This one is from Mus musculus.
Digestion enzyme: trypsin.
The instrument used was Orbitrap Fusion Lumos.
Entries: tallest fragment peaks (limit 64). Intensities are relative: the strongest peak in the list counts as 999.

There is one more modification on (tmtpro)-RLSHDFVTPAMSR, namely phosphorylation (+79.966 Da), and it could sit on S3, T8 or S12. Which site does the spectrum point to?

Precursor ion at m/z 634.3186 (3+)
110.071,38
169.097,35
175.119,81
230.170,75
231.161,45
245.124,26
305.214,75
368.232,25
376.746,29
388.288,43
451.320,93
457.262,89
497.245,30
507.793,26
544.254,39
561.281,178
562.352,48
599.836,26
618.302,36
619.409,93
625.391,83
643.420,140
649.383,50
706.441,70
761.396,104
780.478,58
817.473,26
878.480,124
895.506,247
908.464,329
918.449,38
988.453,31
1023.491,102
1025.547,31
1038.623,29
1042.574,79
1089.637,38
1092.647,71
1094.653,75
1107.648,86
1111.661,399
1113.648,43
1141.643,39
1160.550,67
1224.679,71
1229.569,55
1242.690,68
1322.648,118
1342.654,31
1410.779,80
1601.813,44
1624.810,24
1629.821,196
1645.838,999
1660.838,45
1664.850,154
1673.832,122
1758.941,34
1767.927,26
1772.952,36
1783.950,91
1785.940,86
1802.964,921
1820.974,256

Placement on S3 fits y7 at 761.396, y8 at 908.464 and y9 at 1023.491; placement on T8 does not. The modification must be on S3, not on S12, to fit y5 at 561.281, y7 at 761.396 and y8 at 908.464. It sits on S3: (tmtpro)-RLS(ph)HDFVTPAMSR.

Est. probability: 0.99
Marked peaks:
- 110.071: imm H
- 175.119: y1
- 231.161: b1^2
- 245.124: y2-17
- 305.214: tag ion
- 497.245: b5^2
- 544.254: y5-17
- 561.281: y5
- 643.420: b3-98
- 761.396: y7
- 780.478: b4-98
- 895.506: b5-98
- 908.464: y8
- 1023.491: y9
- 1042.574: b6-98
- 1141.643: b7-98
- 1160.550: y10
- 1229.569: y11-98
- 1242.690: b8-98
- 1322.648: b8-18
- 1342.654: y12-98
- 1410.779: b10-98